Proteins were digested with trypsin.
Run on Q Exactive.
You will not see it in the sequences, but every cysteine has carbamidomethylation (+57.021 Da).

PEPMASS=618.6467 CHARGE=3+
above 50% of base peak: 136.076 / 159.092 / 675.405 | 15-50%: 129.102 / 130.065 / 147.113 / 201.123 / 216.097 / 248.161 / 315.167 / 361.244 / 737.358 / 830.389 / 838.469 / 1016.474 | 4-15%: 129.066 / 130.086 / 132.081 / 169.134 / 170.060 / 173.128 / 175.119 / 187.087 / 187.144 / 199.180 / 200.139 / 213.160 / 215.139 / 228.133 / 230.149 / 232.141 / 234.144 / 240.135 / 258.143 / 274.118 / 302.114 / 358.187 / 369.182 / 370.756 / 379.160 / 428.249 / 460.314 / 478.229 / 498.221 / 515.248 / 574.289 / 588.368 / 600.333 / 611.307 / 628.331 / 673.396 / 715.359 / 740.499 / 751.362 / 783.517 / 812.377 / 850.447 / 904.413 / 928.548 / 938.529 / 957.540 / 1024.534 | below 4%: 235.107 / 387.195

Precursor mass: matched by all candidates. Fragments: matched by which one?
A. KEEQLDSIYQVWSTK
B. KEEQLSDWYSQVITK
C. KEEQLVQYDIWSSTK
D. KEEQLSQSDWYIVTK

Final answer: B, KEEQLSDWYSQVITK. Count of matched b and y ions: 8 for A, 16 for B, 6 for C and 9 for D.

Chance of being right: 99%
Assignments: y(1) +K 147.113 | y(2) +T 248.161 | y(3) +I 361.244 | y(4) +V 460.314 | y(5) +Q 588.368 | y(6) +S 675.405 | y(7) +Y 838.469 | y(8) +W 1024.534 | b(2) +KE 258.143 | b(3) +E 387.195 | b(4) +Q 515.248 | b(5) +L 628.331 | b(6) +S 715.359 | b(6)²⁺ 358.187 | b(7) +D 830.389 | b(8) +W 1016.474 | y(1)-H2O 129.102 | y(1)-NH3 130.086 | b(2)-H2O 240.135 | b(3)-H2O 369.182 | b(4)-NH3 498.221 | b(5)-NH3 611.307 | b(7)-H2O 812.377 | a(2) 230.149 | a(5) 600.333 | internal LS-CO 173.128 | internal IT-CO 187.144 | internal QV-CO 200.139 | internal LS 201.123 | internal VI 213.160 | internal IT 215.139 | internal SQ 216.097 | internal QV 228.133 | internal DW-CO 274.118 | internal DW 302.114 | internal SQV 315.167 | internal YSQ 379.160 | internal SQVI 428.249 | internal YSQV 478.229 | imm. Y 136.076 | imm. W 159.092